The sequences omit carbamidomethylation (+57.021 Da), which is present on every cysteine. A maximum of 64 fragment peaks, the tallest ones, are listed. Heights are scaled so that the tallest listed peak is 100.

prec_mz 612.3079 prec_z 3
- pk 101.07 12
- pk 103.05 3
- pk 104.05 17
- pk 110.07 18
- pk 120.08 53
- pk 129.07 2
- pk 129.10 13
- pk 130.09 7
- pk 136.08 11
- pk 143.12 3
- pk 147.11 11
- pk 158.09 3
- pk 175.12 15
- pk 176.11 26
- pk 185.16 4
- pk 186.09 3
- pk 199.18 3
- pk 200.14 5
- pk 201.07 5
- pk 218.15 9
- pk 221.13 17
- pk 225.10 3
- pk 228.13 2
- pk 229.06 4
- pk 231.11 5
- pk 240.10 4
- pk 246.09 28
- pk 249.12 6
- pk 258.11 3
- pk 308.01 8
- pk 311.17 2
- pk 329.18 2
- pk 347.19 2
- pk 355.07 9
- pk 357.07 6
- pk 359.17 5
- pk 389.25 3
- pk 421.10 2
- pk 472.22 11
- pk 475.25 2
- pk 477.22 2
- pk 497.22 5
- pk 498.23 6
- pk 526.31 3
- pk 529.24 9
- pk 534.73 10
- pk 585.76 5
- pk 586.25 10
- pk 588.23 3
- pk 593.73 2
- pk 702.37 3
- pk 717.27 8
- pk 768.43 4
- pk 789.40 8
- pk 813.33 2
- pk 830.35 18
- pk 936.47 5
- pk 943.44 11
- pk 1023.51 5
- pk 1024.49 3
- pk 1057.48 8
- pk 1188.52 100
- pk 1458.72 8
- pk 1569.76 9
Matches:
1. FTQGGIAHSFSGGIQEAK	99%
PTMs: none
Bonds covered: 10 of 17
Measured neutral mass: 1833.902 Da
Residues the ladder does not order: F1-T2, G4-H8, G12-I14
Interpreted peaks: 120.08 imm(F); 110.07 imm(H); 221.13 a2; 129.10 y1-18; 101.07 imm(Q); 147.11 y1; 218.15 y2; 1569.76 y16-17; 1458.72 y15; 789.40 y8; 130.09 y1-17; 249.12 b2; 200.14 y2-18; 359.17 b3-18; 1023.51 y10; 231.11 b2-18; 936.47 y9; 702.37 y7; 475.25 y4; 329.18 y3-18; 228.13 GGI internal; 347.19 y3

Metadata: The peptides come from proteins digested with trypsin. Acquisition instrument: Q Exactive. Charge deconvolution was applied to those fragments whose charge was readable.